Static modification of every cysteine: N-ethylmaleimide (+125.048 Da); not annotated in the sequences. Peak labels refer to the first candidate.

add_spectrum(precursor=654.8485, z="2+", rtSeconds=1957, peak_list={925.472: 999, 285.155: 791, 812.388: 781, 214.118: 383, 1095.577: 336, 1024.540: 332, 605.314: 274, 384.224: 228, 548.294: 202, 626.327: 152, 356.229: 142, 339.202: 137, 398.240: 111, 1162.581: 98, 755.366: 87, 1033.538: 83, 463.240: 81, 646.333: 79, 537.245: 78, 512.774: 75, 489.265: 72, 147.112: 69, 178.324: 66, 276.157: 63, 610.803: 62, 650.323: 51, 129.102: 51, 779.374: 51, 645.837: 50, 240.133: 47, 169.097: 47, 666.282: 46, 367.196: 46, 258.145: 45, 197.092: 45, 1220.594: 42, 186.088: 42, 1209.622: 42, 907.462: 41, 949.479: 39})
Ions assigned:
147.112  y1 +K
276.157  y2 +E
489.265  y4 +NV
626.327  y5 +H
755.366  y6 +E
812.388  y7 +G
925.472  y8 +L
463.240  y8²⁺
1024.540  y9 +V
512.774  y9²⁺
1095.577  y10 +A
548.294  y10²⁺
1209.622  y11 +N
605.314  y11²⁺
214.118  b2 +VN
285.155  b3 +A
384.224  b4 +V
1033.538  b10
1162.581  b11 +E
129.102  y1-H2O
258.145  y2-H2O
907.462  y8-H2O
197.092  b2-NH3
367.196  b4-NH3
356.229  a4
645.837  precursor-H2O²⁺
646.333  precursor-NH3²⁺
186.088  int. NA
398.240  int. NAVL
Peptide candidates:
1. VNAVLGEHNVEK [high]
Chemical formula: C56H93N17O19
Precursor mass error: -0.7 ppm
Explained intensity: 90%
Bonds covered: 10 of 11
Order not shown by the fragments: N9-V10

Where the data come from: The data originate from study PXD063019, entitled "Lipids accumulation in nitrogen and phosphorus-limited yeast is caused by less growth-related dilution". Species listed for the study: Yarrowia lipolytica and Rhodotorula toruloides. Sample conditions: strain: IFO0880; material: cells; method: label-free data-dependent acquisition, Orbitrap Fusion Lumos. Proteolytic enzyme: trypsin. The peptide ions were fragmented by HCD.